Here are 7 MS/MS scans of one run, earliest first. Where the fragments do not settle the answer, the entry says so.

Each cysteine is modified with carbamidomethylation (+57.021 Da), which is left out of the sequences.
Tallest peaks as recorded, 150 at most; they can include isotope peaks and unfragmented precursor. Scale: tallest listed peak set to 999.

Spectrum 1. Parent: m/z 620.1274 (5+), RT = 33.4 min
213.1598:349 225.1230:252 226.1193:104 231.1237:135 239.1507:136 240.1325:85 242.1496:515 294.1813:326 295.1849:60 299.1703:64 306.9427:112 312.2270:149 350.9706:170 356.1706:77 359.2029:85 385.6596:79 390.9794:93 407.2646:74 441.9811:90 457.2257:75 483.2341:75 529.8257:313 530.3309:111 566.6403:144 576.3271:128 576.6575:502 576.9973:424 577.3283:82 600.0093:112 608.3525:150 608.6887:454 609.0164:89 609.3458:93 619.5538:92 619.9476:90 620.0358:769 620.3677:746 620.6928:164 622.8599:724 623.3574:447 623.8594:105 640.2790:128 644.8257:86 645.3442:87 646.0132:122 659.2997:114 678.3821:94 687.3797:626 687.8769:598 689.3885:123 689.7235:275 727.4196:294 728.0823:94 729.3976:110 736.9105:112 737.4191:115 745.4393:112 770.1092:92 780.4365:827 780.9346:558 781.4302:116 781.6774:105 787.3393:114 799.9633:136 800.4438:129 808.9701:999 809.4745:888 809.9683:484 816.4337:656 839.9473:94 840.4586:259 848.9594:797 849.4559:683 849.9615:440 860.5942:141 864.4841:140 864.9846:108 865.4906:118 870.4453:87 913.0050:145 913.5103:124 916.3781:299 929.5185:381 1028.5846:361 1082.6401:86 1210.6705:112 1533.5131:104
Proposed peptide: FAHTNSEELLQKHSVEGEGIILFRPSR selected as M+2
P(correct): 98%
Elemental formula: C137H216N40O42
Protein's organism: Salmo salar
Annotated peaks: 780.4365 [y14++], 848.9594 [y15++], 622.8599 [y11++], 849.4559 [y15++ iso1], 687.3797 [y12++], 687.8769 [y12++ iso1], 780.9346 [y14++ iso1], 623.3574 [y11++ iso1], 849.9615 [y15++ iso2], 529.8257 [y9++], 916.3781 [b8], 689.7235 [y18+++ iso1], 913.0050 [y16++], 640.2790 [b6-H2O], 913.5103 [y16++ iso1], 689.3885 [y18+++], 781.4302 [y14++ iso2], 787.3393 [b7], 736.9105 [y13++], 530.3309 [y9++ iso1], 623.8594 [y11++ iso2], 839.9473 [y15-H2O++], 678.3821 [y12-H2O++], 645.3442 [y5-NH3], 359.2029 [y3], 385.6596 [b7-NH3++], 356.1706 [b3], 457.2257 [b4]

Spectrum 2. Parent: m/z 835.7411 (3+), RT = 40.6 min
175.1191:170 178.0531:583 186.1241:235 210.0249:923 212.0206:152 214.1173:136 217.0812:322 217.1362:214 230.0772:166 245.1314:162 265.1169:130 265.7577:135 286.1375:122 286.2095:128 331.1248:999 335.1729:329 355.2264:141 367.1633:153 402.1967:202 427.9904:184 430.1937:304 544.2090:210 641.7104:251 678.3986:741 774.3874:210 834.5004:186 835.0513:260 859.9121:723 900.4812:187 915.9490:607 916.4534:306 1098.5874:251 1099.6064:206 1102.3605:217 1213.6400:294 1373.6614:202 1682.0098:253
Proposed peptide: TDNVMILGDFNADGSYLSKKGMK selected as M+1
P(correct): 75%
Other candidates: TDNVMILGDFN[Deamidated]ADGSYLSKKGMK (prob. 15%)
Annotated peaks (first sequence): 331.1248 [b3], 678.3986 [y6], 915.9490 [y17++], 335.1729 [y3], 217.0812 [b2], 916.4534 [y17++ iso1], 430.1937 [b4], 1213.6400 [y11], 1098.5874 [y10], 544.2090 [b5-NH3], 402.1967 [a4], 286.1375 [int(LGD)]

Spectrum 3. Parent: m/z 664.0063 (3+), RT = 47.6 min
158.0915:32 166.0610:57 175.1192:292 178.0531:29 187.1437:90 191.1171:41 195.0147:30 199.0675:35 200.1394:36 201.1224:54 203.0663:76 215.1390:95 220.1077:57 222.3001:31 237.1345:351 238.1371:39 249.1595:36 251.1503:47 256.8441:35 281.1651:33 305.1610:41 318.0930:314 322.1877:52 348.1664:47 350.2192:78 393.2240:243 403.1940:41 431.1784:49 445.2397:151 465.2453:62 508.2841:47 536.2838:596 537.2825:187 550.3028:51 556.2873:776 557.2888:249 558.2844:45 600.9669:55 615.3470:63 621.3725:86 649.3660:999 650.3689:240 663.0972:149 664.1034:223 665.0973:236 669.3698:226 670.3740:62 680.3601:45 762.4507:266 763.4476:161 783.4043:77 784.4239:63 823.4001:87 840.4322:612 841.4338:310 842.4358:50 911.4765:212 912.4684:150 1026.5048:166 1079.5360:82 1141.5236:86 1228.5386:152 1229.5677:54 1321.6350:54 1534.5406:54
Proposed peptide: VHLDAILSDDAGNIYAFR
P(correct): 75%
Annotated peaks: 649.3660 [b6], 556.2873 [y4], 840.4322 [y7], 536.2838 [b5], 237.1345 [b2], 318.0930 [int(SDD)], 841.4338 [y7 iso1], 175.1192 [y1], 762.4507 [b7], 557.2888 [y4 iso1], 393.2240 [y3], 650.3689 [b6 iso1], 669.3698 [y5], 911.4765 [y8], 537.2825 [b5 iso1], 1026.5048 [y9], 763.4476 [b7 iso1], 823.4001 [y7-NH3], 1141.5236 [y10], 621.3725 [a6], 1079.5360 [b10], 350.2192 [b3], 783.4043 [y6], 203.0663 [int(SD)], 670.3740 [y5 iso1], 465.2453 [b4], 201.1224 [int(LS)], 1321.6350 [b13], 322.1877 [y2], 842.4358 [y7 iso2], 431.1784 [int(LSDD)], 251.1503 [int(HL)], 508.2841 [a5], 305.1610 [y2-NH3], 238.1371 [b2 iso1], 158.0915 [y1-NH3]

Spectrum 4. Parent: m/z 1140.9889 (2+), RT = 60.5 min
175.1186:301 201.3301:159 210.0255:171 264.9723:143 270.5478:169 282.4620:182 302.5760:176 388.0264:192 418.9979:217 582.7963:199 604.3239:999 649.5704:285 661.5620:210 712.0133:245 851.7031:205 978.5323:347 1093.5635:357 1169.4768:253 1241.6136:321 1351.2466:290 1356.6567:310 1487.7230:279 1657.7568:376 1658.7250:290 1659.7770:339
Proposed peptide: YSDEQGNMDFDNFIGCLVR selected as M+1
P(correct): 90%
Elemental formula: C97H142N26O34S2
Annotated peaks: 604.3239 [y5], 1657.7568 [y14], 1093.5635 [y9], 978.5323 [y8], 175.1186 [y1]

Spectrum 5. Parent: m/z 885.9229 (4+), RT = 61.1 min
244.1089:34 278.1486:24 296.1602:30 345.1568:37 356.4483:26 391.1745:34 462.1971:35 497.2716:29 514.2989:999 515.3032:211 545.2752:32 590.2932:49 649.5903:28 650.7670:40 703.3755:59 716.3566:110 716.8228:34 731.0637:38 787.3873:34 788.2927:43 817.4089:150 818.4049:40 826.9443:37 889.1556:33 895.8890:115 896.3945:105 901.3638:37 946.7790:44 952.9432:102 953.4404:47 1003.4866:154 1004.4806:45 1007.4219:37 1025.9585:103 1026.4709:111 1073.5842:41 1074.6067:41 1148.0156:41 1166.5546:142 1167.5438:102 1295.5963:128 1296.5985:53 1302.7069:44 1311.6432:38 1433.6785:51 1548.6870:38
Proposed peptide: IKQGFEPPTFTGWFLGWDHEYWTSDPLER selected as M+1
P(correct): 90%
Elemental formula: C169H227N39O46
Annotated peaks: 514.2989 [y4], 515.3032 [y4 iso1], 1003.4866 [y8], 817.4089 [y7], 1166.5546 [y9], 1295.5963 [y10], 895.8890 [y14++], 716.3566 [y6], 896.3945 [y14++ iso1], 1025.9585 [y16++], 703.3755 [b6], 1296.5985 [y10 iso1], 818.4049 [y7 iso1], 1548.6870 [y25-NH3++], 345.1568 [int(TGW)], 462.1971 [int(QGFE)], 244.1089 [int(GW)], 716.8228 [y11++], 391.1745 [int(GWF)], 296.1602 [int(PPT)], 497.2716 [y4-NH3], 278.1486 [int(PPT-H2O)]

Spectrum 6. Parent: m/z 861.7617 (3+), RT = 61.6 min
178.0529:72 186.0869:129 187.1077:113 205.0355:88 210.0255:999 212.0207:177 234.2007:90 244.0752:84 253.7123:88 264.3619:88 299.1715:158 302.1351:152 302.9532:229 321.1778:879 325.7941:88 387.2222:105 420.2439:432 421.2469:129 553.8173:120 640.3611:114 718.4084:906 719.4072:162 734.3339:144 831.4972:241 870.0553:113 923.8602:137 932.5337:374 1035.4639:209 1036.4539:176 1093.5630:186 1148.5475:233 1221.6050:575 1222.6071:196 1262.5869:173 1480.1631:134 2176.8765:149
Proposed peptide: SVDLKDDDFLGGVECTLGQIVSSK selected as M+1
P(correct): 90%
Elemental formula: C110H180N28O41S
Protein's organism: Salmo salar
Annotated peaks: 718.4084 [y7], 321.1778 [y3], 1221.6050 [y11], 420.2439 [y4], 932.5337 [y9], 831.4972 [y8], 1148.5475 [b10], 1035.4639 [b9], 1222.6071 [y11 iso1], 1262.5869 [b12], 719.4072 [y7 iso1], 299.1715 [int(LGQ)], 302.1351 [b3], 186.0869 [int(GQ)], 421.2469 [y4 iso1], 187.1077 [b2], 387.2222 [int(IVSS)]

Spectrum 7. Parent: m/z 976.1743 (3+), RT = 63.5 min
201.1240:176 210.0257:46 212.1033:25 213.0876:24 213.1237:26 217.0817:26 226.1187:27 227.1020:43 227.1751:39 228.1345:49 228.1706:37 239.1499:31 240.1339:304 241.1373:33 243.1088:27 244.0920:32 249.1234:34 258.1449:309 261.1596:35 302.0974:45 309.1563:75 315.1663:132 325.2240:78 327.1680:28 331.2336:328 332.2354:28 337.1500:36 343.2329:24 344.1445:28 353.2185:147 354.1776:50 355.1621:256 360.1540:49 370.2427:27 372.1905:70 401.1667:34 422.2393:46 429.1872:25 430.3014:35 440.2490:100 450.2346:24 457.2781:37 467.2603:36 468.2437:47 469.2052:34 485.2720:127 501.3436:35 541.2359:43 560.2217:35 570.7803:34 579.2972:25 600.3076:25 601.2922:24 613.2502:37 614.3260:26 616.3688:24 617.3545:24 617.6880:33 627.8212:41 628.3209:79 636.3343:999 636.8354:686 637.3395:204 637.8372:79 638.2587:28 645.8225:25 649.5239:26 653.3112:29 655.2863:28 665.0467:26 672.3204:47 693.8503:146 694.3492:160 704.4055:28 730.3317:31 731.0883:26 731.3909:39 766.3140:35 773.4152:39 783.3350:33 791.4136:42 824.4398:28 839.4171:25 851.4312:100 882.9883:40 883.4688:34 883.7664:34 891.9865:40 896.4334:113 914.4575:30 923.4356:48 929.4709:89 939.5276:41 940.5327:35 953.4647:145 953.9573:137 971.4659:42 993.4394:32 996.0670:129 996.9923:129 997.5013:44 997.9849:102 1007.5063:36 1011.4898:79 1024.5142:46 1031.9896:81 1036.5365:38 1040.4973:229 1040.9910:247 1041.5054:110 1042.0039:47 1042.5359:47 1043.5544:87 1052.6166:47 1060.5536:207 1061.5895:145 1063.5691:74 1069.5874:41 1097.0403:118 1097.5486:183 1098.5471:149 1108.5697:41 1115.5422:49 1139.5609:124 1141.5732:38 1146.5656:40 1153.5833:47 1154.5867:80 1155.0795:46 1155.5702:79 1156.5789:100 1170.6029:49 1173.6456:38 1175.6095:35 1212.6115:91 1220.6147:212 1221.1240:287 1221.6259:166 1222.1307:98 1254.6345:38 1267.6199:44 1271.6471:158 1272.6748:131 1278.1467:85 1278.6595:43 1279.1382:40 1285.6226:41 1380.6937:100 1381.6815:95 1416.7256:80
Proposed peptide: GISLNPEQWNQLKDQISEIDDAVKAI selected as M+2
P(correct): 98%
Elemental formula: C128H206N34O44
Protein's organism: Salmo salar
Annotated peaks: 331.2336 [y3], 258.1449 [b3], 240.1339 [b3-H2O], 1221.1240 [y21++ iso1], 355.1621 [int(PEQ)], 1220.6147 [y21++], 1060.5536 [y10], 1097.5486 [b19++], 1221.6259 [y21++ iso2], 694.3492 [b7-NH3], 353.2185 [b4-H2O], 315.1663 [int(SLN)], 485.2720 [b5], 1139.5609 [b10], 1380.6937 [b12], 1222.1307 [y21++ iso3], 1212.6115 [b21++], 1043.5544 [y18++], 1416.7256 [y13], 372.1905 [int(KDQ)], 1042.5359 [y10-H2O], 468.2437 [b5-NH3], 302.0974 [int(DDA)], 1267.6199 [b11], 1146.5656 [b20-NH3++], 731.3909 [y7], 1173.6456 [y11], 457.2781 [a5], 467.2603 [b5-H2O], 337.1500 [int(PEQ-H2O)], 1007.5063 [b9-H2O], 430.3014 [y4], 501.3436 [y5], 469.2052 [int(NPEQ)], 401.1667 [int(DDAV)], 241.1373 [b3-H2O iso1], 655.2863 [int(PEQWN)], 344.1445 [int(IDD)], 332.2354 [y3 iso1], 370.2427 [int(QLK)], 839.4171 [b8], 429.1872 [int(QWN)], 616.3688 [y6]

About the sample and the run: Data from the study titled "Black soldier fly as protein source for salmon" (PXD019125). Species of origin: Salmo salar. Recorded for this sample: material: skin mucus; time: 7 weeks of feeding. Digestion enzyme: trypsin. Instrument: Q Exactive, HCD.